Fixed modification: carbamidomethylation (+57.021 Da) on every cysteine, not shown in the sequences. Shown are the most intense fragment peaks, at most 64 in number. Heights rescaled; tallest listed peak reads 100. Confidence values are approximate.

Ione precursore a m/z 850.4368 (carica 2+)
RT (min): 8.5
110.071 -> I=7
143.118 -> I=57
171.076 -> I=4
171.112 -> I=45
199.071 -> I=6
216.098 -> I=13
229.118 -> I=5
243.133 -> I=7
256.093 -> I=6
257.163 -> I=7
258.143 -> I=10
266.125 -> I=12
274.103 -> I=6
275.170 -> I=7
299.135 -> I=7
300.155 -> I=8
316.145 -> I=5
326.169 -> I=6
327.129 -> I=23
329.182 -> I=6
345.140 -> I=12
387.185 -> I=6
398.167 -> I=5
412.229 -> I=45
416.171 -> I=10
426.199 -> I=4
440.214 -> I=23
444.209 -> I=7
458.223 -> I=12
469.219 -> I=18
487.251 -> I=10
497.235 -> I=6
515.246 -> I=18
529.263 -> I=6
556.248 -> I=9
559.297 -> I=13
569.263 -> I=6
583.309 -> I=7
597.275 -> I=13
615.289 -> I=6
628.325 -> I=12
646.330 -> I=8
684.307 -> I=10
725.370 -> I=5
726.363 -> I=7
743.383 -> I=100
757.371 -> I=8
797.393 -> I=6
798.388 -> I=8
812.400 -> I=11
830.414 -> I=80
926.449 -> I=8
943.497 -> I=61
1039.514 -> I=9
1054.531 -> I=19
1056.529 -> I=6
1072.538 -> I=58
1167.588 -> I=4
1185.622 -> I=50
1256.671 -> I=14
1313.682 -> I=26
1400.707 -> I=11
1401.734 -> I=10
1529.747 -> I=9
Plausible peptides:
1. AVESGALELSPSFHQK [almost certain]
Mods: none; Calculated mass: 1698.8577 Da; Explained intensity: 81%; Backbone bonds with an ion: 13 of 15; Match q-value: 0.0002; Observed mass: 1698.859 Da; Stretches of unproven order: A1-V2, Q15-K16
What each peak is: 110.07 = imm H, 143.12 = a2, 171.11 = b2, 216.10 = SGA internal, 229.12 = VE internal, 243.13 = LE internal, 256.09 = ESG-H2O internal, 257.16 = y2-H2O, 258.14 = y2-NH3, 266.13 = HQ internal, 274.10 = ESG internal, 275.17 = y2, 300.16 = b3, 329.18 = SGAL internal, 345.14 = ESGA internal, 387.19 = b4, 412.23 = y3, 426.20 = b5-H2O, 444.21 = b5, 469.22 = PSFH internal, 487.25 = a6, 497.24 = b6-H2O, 515.25 = b6, 559.30 = y4, 597.28 = PSFHQ internal, 628.33 = b7, 646.33 = y5, 725.37 = y6-H2O, 726.36 = y6-NH3, 743.38 = y6, 757.37 = b8, 812.40 = y7-H2O, 830.41 = y7, 943.50 = y8, 1054.53 = b11, 1072.54 = y9, 1185.62 = y10, 1256.67 = y11, 1313.68 = y12, 1400.71 = y13, 1529.75 = y14

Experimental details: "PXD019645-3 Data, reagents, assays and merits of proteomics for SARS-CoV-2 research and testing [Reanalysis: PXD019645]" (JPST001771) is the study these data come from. The sample: material: cells. Digested with trypsin. Spectrometer: Orbitrap Fusion Lumos.